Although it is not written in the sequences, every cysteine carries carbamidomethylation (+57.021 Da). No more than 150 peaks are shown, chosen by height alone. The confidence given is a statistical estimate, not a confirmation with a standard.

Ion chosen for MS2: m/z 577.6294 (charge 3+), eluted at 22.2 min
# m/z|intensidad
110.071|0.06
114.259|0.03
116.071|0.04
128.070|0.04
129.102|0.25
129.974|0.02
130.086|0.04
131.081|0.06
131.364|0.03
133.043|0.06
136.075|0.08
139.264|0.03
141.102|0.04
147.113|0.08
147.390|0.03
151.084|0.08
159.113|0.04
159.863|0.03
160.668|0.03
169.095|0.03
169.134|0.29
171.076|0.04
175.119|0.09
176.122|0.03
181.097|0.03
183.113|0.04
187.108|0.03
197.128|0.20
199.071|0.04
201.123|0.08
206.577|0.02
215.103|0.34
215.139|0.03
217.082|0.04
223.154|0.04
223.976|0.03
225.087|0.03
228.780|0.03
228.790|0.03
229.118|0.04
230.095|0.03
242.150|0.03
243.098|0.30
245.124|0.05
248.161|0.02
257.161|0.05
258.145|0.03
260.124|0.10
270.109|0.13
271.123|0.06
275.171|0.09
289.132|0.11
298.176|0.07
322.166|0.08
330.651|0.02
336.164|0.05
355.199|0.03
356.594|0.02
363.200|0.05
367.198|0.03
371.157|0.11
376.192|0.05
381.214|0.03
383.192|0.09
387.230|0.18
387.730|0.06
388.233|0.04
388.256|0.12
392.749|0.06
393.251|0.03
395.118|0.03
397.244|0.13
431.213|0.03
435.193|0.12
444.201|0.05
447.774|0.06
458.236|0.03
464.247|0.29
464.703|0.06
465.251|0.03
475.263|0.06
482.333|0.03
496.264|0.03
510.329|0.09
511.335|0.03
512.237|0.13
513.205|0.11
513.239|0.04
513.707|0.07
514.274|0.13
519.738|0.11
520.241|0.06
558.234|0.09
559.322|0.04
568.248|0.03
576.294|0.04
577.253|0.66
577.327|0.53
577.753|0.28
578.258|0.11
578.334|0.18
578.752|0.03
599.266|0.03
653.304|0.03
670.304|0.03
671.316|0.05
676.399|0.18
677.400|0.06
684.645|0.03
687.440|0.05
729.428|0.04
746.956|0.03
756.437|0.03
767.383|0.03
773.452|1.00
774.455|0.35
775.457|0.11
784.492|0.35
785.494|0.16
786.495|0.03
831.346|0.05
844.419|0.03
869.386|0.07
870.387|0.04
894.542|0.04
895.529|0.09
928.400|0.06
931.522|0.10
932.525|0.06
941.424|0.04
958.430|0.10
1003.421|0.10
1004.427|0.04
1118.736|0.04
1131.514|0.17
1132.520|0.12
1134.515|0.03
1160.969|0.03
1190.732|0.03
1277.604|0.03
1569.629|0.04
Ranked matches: {"CKPGDLESAPVLTTSR": "very strong, 99%"}
Elemental formula: C72H123N21O26S | Error: -0.3 ppm | Backbone bonds with an ion: 10 of 15 | Precursor neutral mass: 1729.866 Da | Residues whose order the peaks leave open: C1-K2, P3-D5, V11-L12, T14-S15
Fragment ions: 175.12 = y1; 363.20 = y3; 464.25 = y4; 676.40 = y6; 773.45 = y7; 387.23 = y7^2; 931.52 = y9; 289.13 = b2; 558.23 = b5; 671.32 = b6; 336.16 = b6^2; 444.20 = b8^2; 958.43 = b9; 245.12 = y2-NH3; 559.32 = y5-H2O; 271.12 = b2-H2O; 653.30 = b6-H2O; 869.39 = b8-H2O; 435.19 = b8-H2O^2; 133.04 = a1; 270.11 = int(PGD); 355.20 = int(SAPV); 383.19 = int(PGDL); 512.24 = int(PGDLE); 599.27 = int(PGDLES); 387.73 = y7^2 isotope; 388.23 = y7^2 2nd isotope; 465.25 = y4 isotope; 513.24 = int(PGDLE) isotope; 677.40 = y6 isotope; 774.46 = y7 isotope; 775.46 = y7 2nd isotope; 870.39 = b8-H2O isotope; 932.53 = y9 isotope

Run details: The enzyme used for digestion was trypsin. Spectrometer: Q Exactive.